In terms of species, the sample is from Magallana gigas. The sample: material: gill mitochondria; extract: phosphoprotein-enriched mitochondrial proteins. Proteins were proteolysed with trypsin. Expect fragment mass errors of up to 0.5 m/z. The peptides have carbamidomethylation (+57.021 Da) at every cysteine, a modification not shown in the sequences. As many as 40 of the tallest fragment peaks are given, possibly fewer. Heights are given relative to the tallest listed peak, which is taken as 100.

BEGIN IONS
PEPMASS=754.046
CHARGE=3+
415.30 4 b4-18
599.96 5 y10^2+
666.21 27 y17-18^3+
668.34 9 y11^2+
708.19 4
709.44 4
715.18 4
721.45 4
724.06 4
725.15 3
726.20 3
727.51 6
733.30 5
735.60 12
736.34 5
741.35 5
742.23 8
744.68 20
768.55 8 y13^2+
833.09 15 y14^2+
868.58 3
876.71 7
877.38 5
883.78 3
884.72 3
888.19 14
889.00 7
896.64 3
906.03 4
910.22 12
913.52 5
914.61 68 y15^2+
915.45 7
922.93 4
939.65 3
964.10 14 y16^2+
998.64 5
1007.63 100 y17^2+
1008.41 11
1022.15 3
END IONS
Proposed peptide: VFSVYESLHPQQAELLEDR
Conf.: 90%
Modifications: none; Formula: C101H154N26O33; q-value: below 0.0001; Protein's organism: Magallana gigas; Order not shown by the fragments: V1-F2, S7-L8, P10-R19